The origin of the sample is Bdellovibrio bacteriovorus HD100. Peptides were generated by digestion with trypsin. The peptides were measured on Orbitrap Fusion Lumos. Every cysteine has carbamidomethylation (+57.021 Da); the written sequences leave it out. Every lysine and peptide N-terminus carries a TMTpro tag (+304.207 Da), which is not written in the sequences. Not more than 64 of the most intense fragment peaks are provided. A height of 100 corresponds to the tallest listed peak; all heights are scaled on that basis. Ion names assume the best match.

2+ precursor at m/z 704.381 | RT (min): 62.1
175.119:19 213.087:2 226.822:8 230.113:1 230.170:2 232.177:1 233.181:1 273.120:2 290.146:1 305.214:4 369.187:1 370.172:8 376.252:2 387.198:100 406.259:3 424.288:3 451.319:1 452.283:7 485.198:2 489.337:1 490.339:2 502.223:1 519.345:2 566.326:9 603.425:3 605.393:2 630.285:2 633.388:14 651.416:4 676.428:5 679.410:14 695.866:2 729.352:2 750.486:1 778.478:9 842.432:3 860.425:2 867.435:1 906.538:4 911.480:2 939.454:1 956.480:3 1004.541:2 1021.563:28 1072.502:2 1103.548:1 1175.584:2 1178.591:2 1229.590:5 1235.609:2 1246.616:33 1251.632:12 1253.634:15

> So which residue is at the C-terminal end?
R, that is, arginine.

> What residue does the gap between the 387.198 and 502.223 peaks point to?
For a gap of 115.025, the match is aspartate (D), with residue mass 115.027.

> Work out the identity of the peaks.
y1 +R at 175.12, y2 +D at 290.15, y3 +P at 387.20, y4 +D at 502.22, y5 +Q at 630.29, y6 +V at 729.35, y7 +L at 842.43, y8 +N at 956.48, b1 +F at 452.28, b2 +N at 566.33, b3 +L at 679.41, b4 +V at 778.48, b5 +Q at 906.54, b6 +D at 1021.56, y2-NH3 at 273.12, y3-H2O at 369.19, y3-NH3 at 370.17, y4-NH3 at 485.20, y8-NH3 at 939.45, b6-NH3 at 1004.54, a1 at 424.29, a3 at 651.42, a4 at 750.49, precursor-NH3(2+) at 695.87, DP internal at 213.09, cleaved tag at 305.21

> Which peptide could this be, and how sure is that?
* FNLVQDPDR (confidence 0.99)

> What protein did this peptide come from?
Thiol:disulfide interchange protein dsbA (dsbA, Q6MLA8), residues 90 to 98.

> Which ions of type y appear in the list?
y1, y2, y3, y4, y5, y6, y7 and y8.

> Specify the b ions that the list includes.
b1, b2, b3, b4, b5 and b6.

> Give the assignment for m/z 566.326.
What appears at m/z 566.326 is b2, namely the first 2 residues (FN), charge 1+.